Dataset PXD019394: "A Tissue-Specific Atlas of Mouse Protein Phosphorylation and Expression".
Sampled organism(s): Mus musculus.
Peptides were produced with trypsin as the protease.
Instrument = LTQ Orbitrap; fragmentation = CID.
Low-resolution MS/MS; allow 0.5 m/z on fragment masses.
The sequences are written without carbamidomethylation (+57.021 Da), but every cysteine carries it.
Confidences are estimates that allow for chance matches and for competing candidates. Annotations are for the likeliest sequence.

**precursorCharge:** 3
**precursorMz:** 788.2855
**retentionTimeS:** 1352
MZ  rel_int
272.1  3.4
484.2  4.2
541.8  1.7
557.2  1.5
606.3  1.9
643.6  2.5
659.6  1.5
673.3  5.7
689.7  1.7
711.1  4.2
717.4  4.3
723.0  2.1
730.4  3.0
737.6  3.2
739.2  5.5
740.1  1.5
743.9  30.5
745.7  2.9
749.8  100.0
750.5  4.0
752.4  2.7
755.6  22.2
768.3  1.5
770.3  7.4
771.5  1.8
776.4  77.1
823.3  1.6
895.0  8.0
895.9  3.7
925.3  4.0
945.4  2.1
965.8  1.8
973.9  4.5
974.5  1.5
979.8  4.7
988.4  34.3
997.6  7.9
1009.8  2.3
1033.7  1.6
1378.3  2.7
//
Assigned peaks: [(272.1, "y2 +PR"), (484.2, "y8++"), (739.2, "y12++"), (895.0, "y15++ +GSS[+79.9663]"), (945.4, "y16++ +T"), (973.9, "y17++ +G"), (673.3, "y18+++ +A"), (997.6, "b19-H3PO4++"), (755.6, "prec-H3PO4+++")]
Match: ESEAGTGSS[+79.9663]EHEDGEREGS[+79.9663]PR (confidence 0.65) / ESEAGTGS[+79.9663]SEHEDGEREGS[+79.9663]PR (confidence 0.25) / ESEAGT[+79.9663]GSSEHEDGEREGS[+79.9663]PR (confidence 0.05)
Too few site-determining ions to place the modification firmly.
Protein: DmX-like protein 2 (Dmxl2, Q8BPN8); Neutral mass: 2361.835 Da